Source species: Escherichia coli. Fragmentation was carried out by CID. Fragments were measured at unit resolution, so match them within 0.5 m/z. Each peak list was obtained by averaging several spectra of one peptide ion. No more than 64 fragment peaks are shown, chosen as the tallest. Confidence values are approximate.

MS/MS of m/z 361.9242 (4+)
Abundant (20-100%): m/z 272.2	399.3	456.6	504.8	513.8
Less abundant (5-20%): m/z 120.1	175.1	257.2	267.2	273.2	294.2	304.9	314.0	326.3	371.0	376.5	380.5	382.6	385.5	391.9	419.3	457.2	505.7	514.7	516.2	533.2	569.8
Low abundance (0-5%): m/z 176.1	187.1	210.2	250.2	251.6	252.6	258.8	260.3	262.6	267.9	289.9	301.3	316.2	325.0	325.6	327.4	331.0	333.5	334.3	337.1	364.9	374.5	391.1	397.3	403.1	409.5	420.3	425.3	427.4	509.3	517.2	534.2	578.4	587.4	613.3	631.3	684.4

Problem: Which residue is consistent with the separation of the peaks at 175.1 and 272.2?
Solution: Spacing 97.1 -> proline (P), residue mass 97.1.

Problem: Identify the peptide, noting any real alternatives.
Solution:
1. RHMSGDIDNFPR (99%)

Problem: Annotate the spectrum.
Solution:
mz,ion
120.1,imm F
175.1,y1
267.2,y4²⁺
272.2,y2
294.2,b2
304.9,b8³⁺
391.9,b10³⁺
399.3,b7²⁺
419.3,y3
420.3,y3 isotope
425.3,b3
456.6,b8²⁺
504.8,b9-H2O²⁺
513.8,b9²⁺
533.2,y4
534.2,y4 isotope
684.4,b6

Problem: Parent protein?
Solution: Luciferase-like monooxygenase (yhbW, P0ADV5), residues 126 to 137.

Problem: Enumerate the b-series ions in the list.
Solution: b2, b3, b6, b7, b8, b9 and b10.